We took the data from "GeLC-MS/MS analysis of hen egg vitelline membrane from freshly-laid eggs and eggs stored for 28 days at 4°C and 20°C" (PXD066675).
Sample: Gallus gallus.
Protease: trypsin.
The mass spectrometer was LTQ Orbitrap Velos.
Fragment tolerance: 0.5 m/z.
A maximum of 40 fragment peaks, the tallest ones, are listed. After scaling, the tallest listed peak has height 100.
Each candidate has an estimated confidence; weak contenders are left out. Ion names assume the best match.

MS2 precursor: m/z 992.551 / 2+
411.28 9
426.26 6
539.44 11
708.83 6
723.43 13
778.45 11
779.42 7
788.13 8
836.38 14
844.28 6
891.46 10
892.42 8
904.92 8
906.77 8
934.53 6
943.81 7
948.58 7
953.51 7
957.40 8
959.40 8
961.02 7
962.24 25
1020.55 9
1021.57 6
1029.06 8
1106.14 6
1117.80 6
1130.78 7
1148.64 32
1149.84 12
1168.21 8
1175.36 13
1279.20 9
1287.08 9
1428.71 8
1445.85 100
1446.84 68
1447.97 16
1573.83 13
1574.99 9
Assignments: 891.46 = y8 | 1020.55 = y9 +E | 1148.64 = y10 +Q | 1445.85 = y13 +PTV | 723.43 = y13^2 | 1573.83 = y14 +Q | 411.28 = b4 | 539.44 = b5 +Q | 836.38 = b8 +PTV | 1428.71 = y13-NH3 | 778.45 = y14-H2O^2 | 1021.57 = y9 M+1 | 1446.84 = y13 M+1 | 1574.99 = y14 M+1
Peptide candidates:
* LAIIQPTVQETNEISSLK (probable)
Mods: none | Formula: C87H150N22O30 | Monoisotopic mass: 1983.0888 Da | Intensity explained: 58%